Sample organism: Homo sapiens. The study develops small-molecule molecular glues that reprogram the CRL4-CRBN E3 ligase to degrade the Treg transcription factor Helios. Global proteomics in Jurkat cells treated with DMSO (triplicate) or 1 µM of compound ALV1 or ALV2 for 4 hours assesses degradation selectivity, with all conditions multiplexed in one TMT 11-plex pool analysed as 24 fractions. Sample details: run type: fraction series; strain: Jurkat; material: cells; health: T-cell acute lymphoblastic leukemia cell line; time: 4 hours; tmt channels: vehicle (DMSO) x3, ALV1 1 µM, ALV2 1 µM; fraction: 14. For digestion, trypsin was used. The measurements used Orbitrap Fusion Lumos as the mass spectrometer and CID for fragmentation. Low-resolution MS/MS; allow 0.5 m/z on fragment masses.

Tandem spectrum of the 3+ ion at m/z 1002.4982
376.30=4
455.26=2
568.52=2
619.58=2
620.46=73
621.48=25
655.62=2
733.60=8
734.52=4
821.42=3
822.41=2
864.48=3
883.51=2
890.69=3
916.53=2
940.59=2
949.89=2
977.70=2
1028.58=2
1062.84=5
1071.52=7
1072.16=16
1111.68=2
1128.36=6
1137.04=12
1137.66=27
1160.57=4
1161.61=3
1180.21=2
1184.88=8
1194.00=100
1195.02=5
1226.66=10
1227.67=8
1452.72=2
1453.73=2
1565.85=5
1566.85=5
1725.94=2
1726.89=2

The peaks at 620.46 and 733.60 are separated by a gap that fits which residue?
A residue mass of 113.08, that of leucine or isoleucine (L/I), matches the observed gap of 113.14.

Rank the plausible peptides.
[TMT6plex]-PQLSGGGGGGGGDPELC[Carbamidomethyl]ATDEMIPFK[TMT6plex] (secure)

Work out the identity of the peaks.
y1 376.30, b2 455.26, b3 568.52, y3 620.46, y3+i 621.48, y4 733.60, y4+i 734.52, y5 864.48, b8 883.51, y13²⁺ 890.69, b9 940.59, b21²⁺ 1071.52, b12 1111.68, b22²⁺ 1137.04, b23-H2O²⁺ 1184.88, b23²⁺ 1194.00, b13 1226.66, b13+i 1227.67, b15 1452.72, b15+i 1453.73, b16 1565.85, b16+i 1566.85, b17 1725.94, b17+i 1726.89

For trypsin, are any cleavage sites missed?
Count: 0.

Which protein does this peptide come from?
Lymphoid enhancer-binding factor 1 (LEF1, Q9UJU2), residues 2 to 27.

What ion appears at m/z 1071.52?
At m/z 1071.52 the ion is b21²⁺, which denotes the first 21 residues (PQLSGGGGGGGGDPELCATDE), charge 2+.